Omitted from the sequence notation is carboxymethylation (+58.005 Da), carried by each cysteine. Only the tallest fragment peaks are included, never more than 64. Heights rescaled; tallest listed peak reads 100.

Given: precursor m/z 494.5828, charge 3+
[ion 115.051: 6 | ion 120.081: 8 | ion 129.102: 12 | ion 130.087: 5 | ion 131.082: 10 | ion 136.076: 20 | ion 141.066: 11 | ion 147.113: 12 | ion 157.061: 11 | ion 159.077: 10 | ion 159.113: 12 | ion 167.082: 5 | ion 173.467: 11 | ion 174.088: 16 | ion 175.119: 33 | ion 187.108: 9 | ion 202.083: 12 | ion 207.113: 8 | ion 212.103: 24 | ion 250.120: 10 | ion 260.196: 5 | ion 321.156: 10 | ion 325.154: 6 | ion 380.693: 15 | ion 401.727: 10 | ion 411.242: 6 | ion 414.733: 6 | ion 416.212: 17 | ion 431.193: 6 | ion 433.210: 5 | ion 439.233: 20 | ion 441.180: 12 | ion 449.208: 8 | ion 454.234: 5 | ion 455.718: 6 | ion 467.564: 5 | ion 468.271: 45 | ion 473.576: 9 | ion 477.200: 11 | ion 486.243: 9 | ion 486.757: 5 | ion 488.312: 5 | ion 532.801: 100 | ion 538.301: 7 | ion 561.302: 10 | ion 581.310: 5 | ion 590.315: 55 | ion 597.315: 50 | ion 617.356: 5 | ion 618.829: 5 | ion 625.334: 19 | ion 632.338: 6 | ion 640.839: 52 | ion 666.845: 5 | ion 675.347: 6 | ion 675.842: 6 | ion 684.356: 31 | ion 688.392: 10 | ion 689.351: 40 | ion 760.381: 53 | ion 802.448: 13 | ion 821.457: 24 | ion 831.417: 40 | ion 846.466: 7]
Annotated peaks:
immonium Y	136.076
int(VS-CO)	159.113
a2	174.088
y1	175.119
int(VS)	187.108
b2	202.083
y2-NH3	321.156
y3	439.233
y9(2+)	532.801
y4	538.301
y10-H2O(2+)	581.310
y10(2+)	590.315
y5	625.334
y11(2+)	640.839
y12-H2O(2+)	675.347
y12-NH3(2+)	675.842
y12(2+)	684.356
y7	821.457
Rank 1: NSTDSRPVSVTYR [99%]
Elemental formula: C61H100N20O23 | Error: -0.3 ppm | Bond coverage: 9 of 12 | Species: Homo sapiens | Measured neutral mass: 1480.727 Da | Order not fixed by the main ion series: S5-R6, P7-V8, T11-Y12

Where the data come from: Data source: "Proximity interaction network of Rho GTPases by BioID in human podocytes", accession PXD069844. This sample is of Homo sapiens origin. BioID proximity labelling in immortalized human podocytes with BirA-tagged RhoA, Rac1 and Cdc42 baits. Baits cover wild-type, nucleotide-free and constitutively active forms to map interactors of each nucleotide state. Experimental condition: material: immortalized podocytes, streptavidin pulldown; treatment: BioID bait Rac1; genotype: wild type. The protease used was trypsin. The measurements were made on Orbitrap Fusion.